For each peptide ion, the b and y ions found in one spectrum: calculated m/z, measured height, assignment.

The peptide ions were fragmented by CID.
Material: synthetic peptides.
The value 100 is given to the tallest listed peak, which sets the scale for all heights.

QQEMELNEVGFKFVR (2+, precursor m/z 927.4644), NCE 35
274.187 4 (y2)
386.167 2 (b3)
421.256 28 (y3)
426.758 2 (y7²⁺)
491.279 1 (y8²⁺)
517.208 2 (b4)
548.301 1 (y9²⁺)
549.351 30 (y4)
604.843 9 (y10²⁺)
646.250 5 (b5)
669.364 4 (y11²⁺)
696.419 19 (y5)
717.340 1 (b12²⁺)
734.884 19 (y12²⁺)
753.441 100 (y6)
759.334 6 (b6)
790.874 5 (b13²⁺)
799.406 23 (y13²⁺)
840.409 2 (b14²⁺)
852.509 66 (y7)
863.435 29 (y14²⁺)
873.377 11 (b7)
981.552 35 (y8)
1002.420 6 (b8)
1095.595 72 (y9)
1101.488 13 (b9)
1158.510 2 (b10)
1208.679 56 (y10)
1305.578 6 (b11)
1337.721 32 (y11)
1433.673 4 (b12)
1468.762 21 (y12)
1580.741 5 (b13)
1597.804 18 (y13)
1679.810 8 (b14)

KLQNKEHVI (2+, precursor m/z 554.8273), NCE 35
231.170 4 (y2)
242.186 3 (b2)
249.140 9 (y4²⁺)
313.187 1 (y5²⁺)
368.229 4 (y3)
370.208 3 (y6²⁺)
370.245 3 (b3)
371.216 1 (b6²⁺)
434.238 2 (y7²⁺)
439.746 25 (b7²⁺)
484.288 2 (b4)
489.280 100 (b8²⁺)
490.780 14 (y8²⁺)
497.272 16 (y4)
612.383 4 (b5)
625.367 2 (y5)
739.410 4 (y6)
741.425 2 (b6)
867.468 5 (y7)
878.484 7 (b7)
977.553 1 (b8)
980.552 5 (y8)

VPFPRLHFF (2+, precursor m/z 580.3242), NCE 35
166.086 2 (y1)
197.128 4 (b2)
282.152 1 (y4²⁺)
299.179 1 (b5²⁺)
313.155 17 (y2)
344.197 12 (b3)
360.203 1 (y5²⁺)
408.729 5 (y6²⁺)
424.250 16 (b7²⁺)
441.250 3 (b4)
450.214 3 (y3)
482.264 29 (y7²⁺)
497.785 67 (b8²⁺)
530.790 100 (y8²⁺)
563.298 9 (y4)
597.351 2 (b5)
710.435 6 (b6)
719.399 1 (y5)
816.452 31 (y6)
847.494 26 (b7)
963.520 15 (y7)
994.562 4 (b8)
1060.573 3 (y8)

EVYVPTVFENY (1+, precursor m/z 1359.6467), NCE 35
392.182 2 (b3)
425.167 1 (y3)
491.250 4 (b4)
572.235 3 (y4)
588.303 1 (b5)
671.304 9 (y5)
689.350 9 (b6)
772.351 1 (y6)
788.419 15 (b7)
869.404 100 (y7)
935.487 6 (b8)
968.472 16 (y8)
1064.530 9 (b9)
1131.536 13 (y9)
1178.573 10 (b10)

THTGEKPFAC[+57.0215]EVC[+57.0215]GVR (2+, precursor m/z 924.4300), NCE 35
274.187 1 (y2)
331.209 1 (y3)
340.162 3 (b3)
397.183 1 (b4)
485.243 1 (b9²⁺)
491.239 3 (y4)
526.226 11 (b5)
565.258 3 (b10²⁺)
590.308 6 (y5)
597.773 3 (y10²⁺)
654.321 10 (b6)
661.821 4 (y11²⁺)
719.350 1 (y6)
726.342 2 (y12²⁺)
751.373 1 (b7)
754.853 3 (y13²⁺)
805.377 21 (y14²⁺)
837.374 2 (b15²⁺)
873.906 2 (y15²⁺)
879.381 7 (y7)
898.442 5 (b8)
950.418 5 (y8)
969.479 3 (b9)
1097.487 4 (y9)
1129.510 2 (b10)
1194.539 100 (y10)
1258.552 3 (b11)
1322.634 20 (y11)
1357.620 2 (b12)
1451.677 3 (y12)
1508.698 13 (y13)
1517.651 1 (b13)
1574.673 1 (b14)
1609.746 9 (y14)
1673.741 4 (b15)